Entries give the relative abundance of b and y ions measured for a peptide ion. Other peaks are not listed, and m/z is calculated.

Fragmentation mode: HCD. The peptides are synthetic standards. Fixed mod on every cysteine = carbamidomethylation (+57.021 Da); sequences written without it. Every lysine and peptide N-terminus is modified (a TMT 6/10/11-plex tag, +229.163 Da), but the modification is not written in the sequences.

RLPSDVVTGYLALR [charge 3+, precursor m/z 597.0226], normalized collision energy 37
175.119 <18> y1
193.639 <4> b1²⁺
250.181 <1> b2²⁺
288.203 <2> y2
359.240 <5> y3
386.271 <2> b1
399.737 <100> b5²⁺
449.271 <15> b6²⁺
472.324 <7> y4
498.806 <9> b7²⁺
549.329 <4> b8²⁺
577.840 <13> b9²⁺
635.388 <5> y5
659.372 <12> b10²⁺
692.409 <19> y6
715.914 <7> b11²⁺
751.432 <5> b12²⁺
793.457 <34> y7
798.467 <12> b5
807.974 <1> b13²⁺
892.525 <11> y8
897.536 <6> b6
991.594 <15> y9
996.604 <2> b7
1106.620 <1> y10
1154.673 <2> b9
1290.705 <2> y12
1317.736 <1> b10

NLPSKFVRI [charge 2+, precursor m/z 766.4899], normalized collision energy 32
288.203 <11> y2
344.213 <100> b1
387.271 <6> y3
457.297 <98> b2
534.340 <6> y4
538.345 <21> y7²⁺
573.358 <9> b6²⁺
594.887 <12> y8²⁺
622.892 <20> b7²⁺
700.943 <67> b8²⁺
1075.682 <99> y7
1188.767 <18> y8
1244.777 <8> b7

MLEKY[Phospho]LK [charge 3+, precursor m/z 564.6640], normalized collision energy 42
361.211 <100> b1
376.276 <72> y1
474.295 <41> b2
480.801 <19> b4²⁺
489.360 <30> y2
545.327 <16> y4²⁺
602.316 <12> b5²⁺
603.337 <36> b3
609.849 <4> y5²⁺
658.858 <8> b6²⁺
666.391 <14> y6²⁺
732.389 <22> y3